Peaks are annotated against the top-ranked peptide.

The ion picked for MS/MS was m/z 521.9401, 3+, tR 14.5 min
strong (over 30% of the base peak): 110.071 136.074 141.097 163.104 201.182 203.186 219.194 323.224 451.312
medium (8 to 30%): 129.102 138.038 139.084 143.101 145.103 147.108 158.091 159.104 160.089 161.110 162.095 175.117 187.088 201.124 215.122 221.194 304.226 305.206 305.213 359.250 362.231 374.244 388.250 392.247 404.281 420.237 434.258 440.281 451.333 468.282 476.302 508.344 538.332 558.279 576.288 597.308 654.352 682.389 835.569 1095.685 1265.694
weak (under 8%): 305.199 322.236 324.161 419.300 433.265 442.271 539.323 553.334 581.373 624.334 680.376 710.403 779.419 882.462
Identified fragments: y(1) (175.117) | y(3) (359.250) | y(5) (553.334) | b(1) (392.247) | b(2) (539.323) | b(3) (654.352) | b(5) (882.462) | y(1)-17 (158.091) | immonium H (110.071)
Plausible peptides:
#1 [+304.2054]-SFN[+0.9840]LDEGHALR - 40%
Neutral mass: 1562.798 Da

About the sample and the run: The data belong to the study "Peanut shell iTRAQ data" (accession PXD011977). The sample originates from Arachis hypogaea. Experimental condition: run type: fraction series; material: shell; extract: high-pH reversed-phase peptide fraction; itraq channels: mixed treatment conditions. Digestion protease: trypsin. Note that the instrument was TripleTOF 5600.